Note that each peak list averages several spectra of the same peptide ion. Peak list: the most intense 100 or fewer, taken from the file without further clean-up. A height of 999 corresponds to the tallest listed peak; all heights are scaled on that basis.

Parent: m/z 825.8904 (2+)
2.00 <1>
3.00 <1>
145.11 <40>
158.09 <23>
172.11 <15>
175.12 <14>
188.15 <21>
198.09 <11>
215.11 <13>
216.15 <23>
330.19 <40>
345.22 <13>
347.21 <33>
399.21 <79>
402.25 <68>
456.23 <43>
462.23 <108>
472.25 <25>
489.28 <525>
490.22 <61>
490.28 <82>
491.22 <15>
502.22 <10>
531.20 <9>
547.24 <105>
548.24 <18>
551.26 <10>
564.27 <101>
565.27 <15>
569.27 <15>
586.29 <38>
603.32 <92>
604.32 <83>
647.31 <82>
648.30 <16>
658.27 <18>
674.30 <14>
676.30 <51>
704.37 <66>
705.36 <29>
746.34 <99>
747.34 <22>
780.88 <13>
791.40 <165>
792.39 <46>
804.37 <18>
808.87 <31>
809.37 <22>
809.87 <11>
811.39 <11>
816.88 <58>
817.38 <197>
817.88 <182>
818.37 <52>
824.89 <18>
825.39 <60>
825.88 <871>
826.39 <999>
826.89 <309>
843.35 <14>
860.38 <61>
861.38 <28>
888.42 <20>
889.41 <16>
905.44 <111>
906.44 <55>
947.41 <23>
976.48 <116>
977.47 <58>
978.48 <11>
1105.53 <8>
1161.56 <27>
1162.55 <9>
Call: [iTRAQ4plex]-ANC[Carbamidomethyl]GQANSTNSGLGR
Reliability: almost certain
Other candidates: none
PTMs: an iTRAQ 4-plex tag on the N-terminus and carbamidomethylation on C3 | Chemical formula: C60[13C]3H107N24[15N]O25S | Explained intensity: 86% | Cleavages seen: 13 of 14 | Order taken from the database: L13-G14
Matched peaks: precursor++ isotope (826.39) | precursor++ (825.88) | y5 (489.28) | precursor++ 2nd isotope (826.89) | precursor-NH3++ (817.38) | precursor-NH3++ isotope (817.88) | y8 (791.40) | y10 (976.48) | y9 (905.44) | a3 (462.23) | b4 (547.24) | b6 (746.34) | y6 (603.32) | y5 isotope (490.28) | y4 (402.25) | y7 (704.37) | b7 (860.38) | b3 (490.22) | y10 isotope (977.47) | precursor-H2O++ (816.88) | y9 isotope (906.44) | precursor-NH3++ 2nd isotope (818.37) | y8 isotope (792.39) | b2 (330.19) | intact tag (145.11) | y6-NH3 (586.29) | y7 isotope (705.36) | b7 isotope (861.38) | y12 (1161.56) | y5-NH3 (472.25) | b8 (947.41) | b1 (216.15) | y1-NH3 (158.09) | b6 isotope (747.34) | a1 (188.15) | y9-NH3 (888.42) | b5-NH3 (658.27) | b4 isotope (548.24) | y9-NH3 isotope (889.41) | b3 isotope (491.22) | b7-NH3 (843.35) | y1 (175.12) | y3 (345.22) | y2-NH3 (215.11) | y10 2nd isotope (978.48) | y12 isotope (1162.55)

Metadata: The sample comes from Plasmodium falciparum. Peptide fragmentation: HCD.